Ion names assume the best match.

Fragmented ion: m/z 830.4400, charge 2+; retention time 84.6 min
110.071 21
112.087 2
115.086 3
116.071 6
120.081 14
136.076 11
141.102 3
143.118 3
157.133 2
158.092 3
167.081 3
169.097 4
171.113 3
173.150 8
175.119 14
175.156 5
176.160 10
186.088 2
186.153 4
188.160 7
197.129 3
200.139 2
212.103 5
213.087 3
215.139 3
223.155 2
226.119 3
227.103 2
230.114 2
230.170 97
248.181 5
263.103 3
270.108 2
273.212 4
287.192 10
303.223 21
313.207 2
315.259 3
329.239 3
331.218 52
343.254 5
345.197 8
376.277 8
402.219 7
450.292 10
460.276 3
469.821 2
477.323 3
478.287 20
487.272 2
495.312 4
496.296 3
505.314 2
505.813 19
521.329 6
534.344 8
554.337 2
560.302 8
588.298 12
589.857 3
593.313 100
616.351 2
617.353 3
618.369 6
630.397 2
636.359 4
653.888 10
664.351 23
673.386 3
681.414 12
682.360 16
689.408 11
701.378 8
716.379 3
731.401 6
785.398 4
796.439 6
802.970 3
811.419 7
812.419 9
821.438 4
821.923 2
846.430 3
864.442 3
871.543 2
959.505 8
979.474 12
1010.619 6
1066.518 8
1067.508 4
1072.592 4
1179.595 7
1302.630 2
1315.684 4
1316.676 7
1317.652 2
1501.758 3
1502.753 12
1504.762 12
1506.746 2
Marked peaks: y1 +K[TMT6plex] = 376.277, y2 +T = 477.323, y3 +G = 534.344, y4 +F = 681.414, y5 +D = 796.439, y6 +Y = 959.505, y7 +L = 1072.592, y9 +GW = 1315.684, b1 +[TMT6plex]-N[Deamidated] = 345.197, b2 +G = 402.219, b3 +W = 588.298, b4 +L = 701.378, b5 +Y = 864.442, b6 +D = 979.474, b5-H2O = 846.430, a3 = 560.302, a4 = 673.386, prec-H2O++ = 821.438, prec-NH3++ = 821.923, imm F = 120.081, imm Y = 136.076, cleaved tag = 230.170
Possible identities:
#1 [TMT6plex]-N[Deamidated]GWLYDFGTK[TMT6plex], probability 99%
Modifications: a TMT 6/10/11-plex tag on the N-terminus, deamidation on N1 and a TMT 6/10/11-plex tag on K10; Calculated mass: 1658.8710 Da; Error: -3.3 ppm; Backbone bonds with an ion: 9 of 9; Precursor neutral mass: 1658.865 Da; Order not shown by the fragments: none

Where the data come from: The sample comes from Synechococcus elongatus PCC 7942 = FACHB-805. Cleavage enzyme: trypsin. The peptide ions were fragmented by HCD; the mass spectrometer was Orbitrap Fusion Lumos.